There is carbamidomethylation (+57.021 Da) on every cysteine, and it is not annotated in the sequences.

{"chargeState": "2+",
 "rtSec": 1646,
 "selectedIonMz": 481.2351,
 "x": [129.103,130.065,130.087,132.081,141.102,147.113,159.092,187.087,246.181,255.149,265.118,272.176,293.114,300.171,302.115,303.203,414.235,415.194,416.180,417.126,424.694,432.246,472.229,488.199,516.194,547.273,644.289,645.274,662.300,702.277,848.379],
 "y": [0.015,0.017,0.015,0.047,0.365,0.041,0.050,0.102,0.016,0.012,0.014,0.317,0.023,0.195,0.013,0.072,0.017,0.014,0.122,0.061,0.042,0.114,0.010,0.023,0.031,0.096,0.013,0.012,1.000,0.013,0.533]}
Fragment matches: 147.113: y1, 246.181: y2, 303.203: y3, 432.246: y4, 547.273: y5, 662.300: y6, 848.379: y7, 424.694: y7 2+, 300.171: b2, 415.194: b3, 129.103: y1-H2O, 130.087: y1-NH3, 414.235: y4-H2O, 644.289: y6-H2O, 645.274: y6-NH3, 416.180: y7-NH3 2+, 272.176: a2, 472.229: parent-H2O 2+, 302.115: internal WD, 417.126: internal DDEG, 159.092: Imm-W
Proposed sequence: LWDDEGVK (very high, 99%)
PTMs: none; Formula: C43H64N10O15; Calculated monoisotopic mass: 960.4553 Da; Backbone bonds with an ion: 7 of 7; Precursor neutral mass: 960.456 Da; Stretches of unproven order: none

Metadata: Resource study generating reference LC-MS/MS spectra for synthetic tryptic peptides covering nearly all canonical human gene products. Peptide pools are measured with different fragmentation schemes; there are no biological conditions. Conditions of this sample: run type: standard. Precursor fragmentation: HCD. The peptides are synthetic standards.